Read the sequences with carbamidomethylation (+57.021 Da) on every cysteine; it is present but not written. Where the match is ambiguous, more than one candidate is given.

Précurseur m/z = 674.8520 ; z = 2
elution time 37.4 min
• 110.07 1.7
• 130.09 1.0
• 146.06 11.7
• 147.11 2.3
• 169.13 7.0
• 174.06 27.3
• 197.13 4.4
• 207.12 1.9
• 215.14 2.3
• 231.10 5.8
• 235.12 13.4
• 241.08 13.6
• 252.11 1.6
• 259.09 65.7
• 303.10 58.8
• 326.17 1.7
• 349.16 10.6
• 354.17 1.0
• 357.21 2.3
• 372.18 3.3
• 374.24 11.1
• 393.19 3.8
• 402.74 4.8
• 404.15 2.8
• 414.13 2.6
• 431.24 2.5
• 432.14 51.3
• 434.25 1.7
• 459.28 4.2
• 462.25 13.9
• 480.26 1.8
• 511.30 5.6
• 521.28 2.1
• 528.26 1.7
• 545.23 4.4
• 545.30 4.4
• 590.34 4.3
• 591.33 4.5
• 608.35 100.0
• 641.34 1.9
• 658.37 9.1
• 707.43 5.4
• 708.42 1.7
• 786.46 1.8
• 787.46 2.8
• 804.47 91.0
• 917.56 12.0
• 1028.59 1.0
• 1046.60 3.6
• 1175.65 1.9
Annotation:
m/z 147.11: y_1
m/z 374.24: y_3
m/z 511.30: y_4
m/z 608.35: y_5
m/z 707.43: y_6
m/z 804.47: y_7
m/z 402.74: y_7^2+
m/z 917.56: y_8
m/z 459.28: y_8^2+
m/z 1046.60: y_9
m/z 1175.65: y_10
m/z 174.06: b_1
m/z 303.10: b_2
m/z 432.14: b_3
m/z 545.23: b_4
m/z 130.09: y_1-17
m/z 357.21: y_3-17
m/z 591.33: y_5-17
m/z 787.46: y_7-17
m/z 1028.59: y_9-18
m/z 414.13: b_3-18
m/z 146.06: a_1
m/z 404.15: a_3
m/z 169.13: internal PV-28
m/z 197.13: internal PV
m/z 207.12: internal PH-28
m/z 231.10: internal EE-28
m/z 235.12: internal PH
m/z 241.08: internal EE-18
m/z 252.11: internal HN
m/z 259.09: internal EE
m/z 349.16: internal PHN
m/z 354.17: internal EEL-18
m/z 372.18: internal EEL
m/z 431.24: internal PVPH
m/z 462.25: internal PHNI
m/z 658.37: internal PVPHNI
m/z 110.07: Imm-H
Candidate: (ac)-MEELPVPHNIK
Conf.: 99%
Mods: acetylation on the N-terminus
Chemical formula: C60H97N15O18S
Monoisotopic mass: 1347.6857 Da
Precursor error: +2.8 ppm
Intensity explained: 95%
Backbone bonds with an ion: 9 of 10
Order not fixed by the main ion series: N9-I10

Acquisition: The sample derives from Homo sapiens. Peptides were fragmented with HCD.